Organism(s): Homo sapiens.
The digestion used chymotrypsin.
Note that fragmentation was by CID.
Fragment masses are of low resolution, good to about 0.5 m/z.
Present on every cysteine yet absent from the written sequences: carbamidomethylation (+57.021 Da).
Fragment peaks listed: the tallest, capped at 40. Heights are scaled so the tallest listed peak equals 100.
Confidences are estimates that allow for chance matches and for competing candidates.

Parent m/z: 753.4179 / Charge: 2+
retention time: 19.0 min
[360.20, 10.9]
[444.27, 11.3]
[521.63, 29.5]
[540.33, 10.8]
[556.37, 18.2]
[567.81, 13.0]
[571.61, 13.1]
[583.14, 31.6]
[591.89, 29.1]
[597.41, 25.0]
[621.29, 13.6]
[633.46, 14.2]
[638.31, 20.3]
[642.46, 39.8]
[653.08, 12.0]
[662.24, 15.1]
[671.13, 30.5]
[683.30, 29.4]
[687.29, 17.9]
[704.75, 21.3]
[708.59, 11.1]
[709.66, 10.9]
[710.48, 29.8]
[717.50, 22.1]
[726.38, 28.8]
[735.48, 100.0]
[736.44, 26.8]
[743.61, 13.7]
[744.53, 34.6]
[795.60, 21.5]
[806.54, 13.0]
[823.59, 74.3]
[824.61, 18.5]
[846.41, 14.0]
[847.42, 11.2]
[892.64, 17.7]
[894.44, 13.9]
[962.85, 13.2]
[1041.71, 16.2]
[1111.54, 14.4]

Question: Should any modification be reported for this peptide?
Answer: No modification to report.

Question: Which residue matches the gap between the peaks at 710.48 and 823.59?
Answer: Spacing 113.11 -> leucine or isoleucine (L/I), residue mass 113.08.

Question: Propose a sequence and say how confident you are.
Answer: PRKSKLICQATGF (prob. 99%)

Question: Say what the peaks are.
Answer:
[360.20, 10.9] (n/a)
[444.27, 11.3] (n/a)
[521.63, 29.5] (n/a)
[540.33, 10.8] (n/a)
[556.37, 18.2] (b_9++)
[567.81, 13.0] (n/a)
[571.61, 13.1] (n/a)
[583.14, 31.6] (n/a)
[591.89, 29.1] (b_10++)
[597.41, 25.0] (b_5+)
[621.29, 13.6] (n/a)
[633.46, 14.2] (n/a)
[638.31, 20.3] (n/a)
[642.46, 39.8] (b_11++)
[653.08, 12.0] (n/a)
[662.24, 15.1] (n/a)
[671.13, 30.5] (b_12++)
[683.30, 29.4] (y_6+)
[687.29, 17.9] (n/a)
[704.75, 21.3] (n/a)
[708.59, 11.1] (n/a)
[709.66, 10.9] (n/a)
[710.48, 29.8] (b_6+)
[717.50, 22.1] (n/a)
[726.38, 28.8] (n/a)
[735.48, 100.0] (n/a)
[736.44, 26.8] (n/a)
[743.61, 13.7] (n/a)
[744.53, 34.6] (precursor-H2O++)
[795.60, 21.5] (a_7+)
[806.54, 13.0] (b_7-NH3+)
[823.59, 74.3] (b_7+)
[824.61, 18.5] (b_7+ M+1)
[846.41, 14.0] (n/a)
[847.42, 11.2] (n/a)
[892.64, 17.7] (n/a)
[894.44, 13.9] (n/a)
[962.85, 13.2] (n/a)
[1041.71, 16.2] (n/a)
[1111.54, 14.4] (b_9+)

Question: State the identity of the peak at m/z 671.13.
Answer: The identity of the m/z 671.13 peak is b_12++: the first 12 residues (PRKSKLICQATG), charge 2+.

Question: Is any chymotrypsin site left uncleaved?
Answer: No cut occurred after L6, so the count is 1.

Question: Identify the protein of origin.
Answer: Immunoglobulin heavy constant mu (IGHM, P01871), residues 127 to 139; it is shared, with other genes numbering 1.